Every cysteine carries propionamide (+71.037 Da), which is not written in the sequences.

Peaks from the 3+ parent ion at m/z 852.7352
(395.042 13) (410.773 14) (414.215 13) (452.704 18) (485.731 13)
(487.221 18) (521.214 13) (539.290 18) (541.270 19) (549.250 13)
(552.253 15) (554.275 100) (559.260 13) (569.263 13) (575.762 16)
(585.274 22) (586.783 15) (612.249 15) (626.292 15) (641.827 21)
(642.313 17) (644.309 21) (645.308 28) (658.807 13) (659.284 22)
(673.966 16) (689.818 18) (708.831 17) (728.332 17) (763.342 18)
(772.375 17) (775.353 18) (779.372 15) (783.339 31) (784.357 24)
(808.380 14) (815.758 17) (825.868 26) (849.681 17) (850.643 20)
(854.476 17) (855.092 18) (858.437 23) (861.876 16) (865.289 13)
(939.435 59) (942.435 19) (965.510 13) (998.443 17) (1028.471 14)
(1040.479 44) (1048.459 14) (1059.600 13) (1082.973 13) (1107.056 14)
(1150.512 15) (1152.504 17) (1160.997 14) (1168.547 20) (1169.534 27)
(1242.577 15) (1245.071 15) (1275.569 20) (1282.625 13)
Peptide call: TTPTGWTLDQCIQTGVDNPGHPF
Estimated confidence: highly likely
Formula: C112H166N30O37S
Monoisotopic mass: 2555.1751 Da
Precursor mass error: +3.4 ppm
Explained intensity: 31%
From protein: Creatine kinase U-type, mitochondrial (CKMT1A, P12532)
Order not fixed by the main ion series: T1-W6, T7-L8, D9-Q10, G15-V16, D17-N18, P19-F23
Interpreted peaks: y5 at 554.275, y9 at 939.435, y10 at 1040.479, y7 at 783.339, b8 at 858.437, b6 at 644.309, y11 at 1168.547, b11 at 1275.569, y13 2+ at 728.332, y11-H2O 2+ at 575.762, b6-H2O at 626.292, y11-H2O at 1150.512

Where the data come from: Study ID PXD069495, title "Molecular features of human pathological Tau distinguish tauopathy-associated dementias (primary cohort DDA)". The sample is from Homo sapiens. Conditions of this sample: material: cerebral cortex; clinical group: chronic traumatic encephalopathy; extract: sarkosyl-insoluble fraction. Peptides were generated by digestion with trypsin. Data acquired on timsTOF Pro.